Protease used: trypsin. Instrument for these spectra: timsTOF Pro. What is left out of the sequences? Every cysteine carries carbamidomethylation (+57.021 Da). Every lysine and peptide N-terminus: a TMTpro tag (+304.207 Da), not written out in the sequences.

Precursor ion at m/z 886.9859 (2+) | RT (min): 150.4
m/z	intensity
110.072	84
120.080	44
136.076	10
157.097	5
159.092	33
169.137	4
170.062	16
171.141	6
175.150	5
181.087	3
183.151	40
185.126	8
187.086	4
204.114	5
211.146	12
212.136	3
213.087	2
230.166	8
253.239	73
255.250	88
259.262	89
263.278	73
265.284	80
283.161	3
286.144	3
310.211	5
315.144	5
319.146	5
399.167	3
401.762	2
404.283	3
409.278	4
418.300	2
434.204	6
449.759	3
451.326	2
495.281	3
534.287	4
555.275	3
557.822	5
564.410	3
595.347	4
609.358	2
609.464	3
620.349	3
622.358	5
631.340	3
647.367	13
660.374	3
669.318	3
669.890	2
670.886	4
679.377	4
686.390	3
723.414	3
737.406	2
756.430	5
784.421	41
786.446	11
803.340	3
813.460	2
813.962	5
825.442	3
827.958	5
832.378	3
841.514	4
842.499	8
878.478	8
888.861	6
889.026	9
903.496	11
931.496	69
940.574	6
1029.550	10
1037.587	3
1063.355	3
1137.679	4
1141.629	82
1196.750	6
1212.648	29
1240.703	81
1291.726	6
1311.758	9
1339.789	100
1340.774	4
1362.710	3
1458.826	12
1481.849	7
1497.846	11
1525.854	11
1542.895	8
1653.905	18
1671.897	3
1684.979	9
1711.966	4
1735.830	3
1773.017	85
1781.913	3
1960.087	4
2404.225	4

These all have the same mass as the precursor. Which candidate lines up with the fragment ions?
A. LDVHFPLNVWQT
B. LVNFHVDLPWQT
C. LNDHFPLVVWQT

Choose C, LNDHFPLVVWQT. The counts of b and y ions that match are 6 for A, 5 for B and 10 for C.

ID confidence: very strong, 99%
Peak identities: [(110.07, "H immonium"), (120.08, "F immonium"), (159.09, "W immonium"), (310.21, "int. PLV"), (409.28, "int. PLVV"), (418.30, "b1"), (434.20, "y3"), (647.37, "b3"), (756.43, "a4"), (784.42, "b4"), (825.44, "y7-NH3"), (878.48, "prec-NH3++"), (903.50, "a5"), (931.50, "b5"), (1141.63, "b7"), (1240.70, "b8"), (1339.79, "b9"), (1497.85, "a10"), (1525.85, "b10"), (1653.91, "b11")]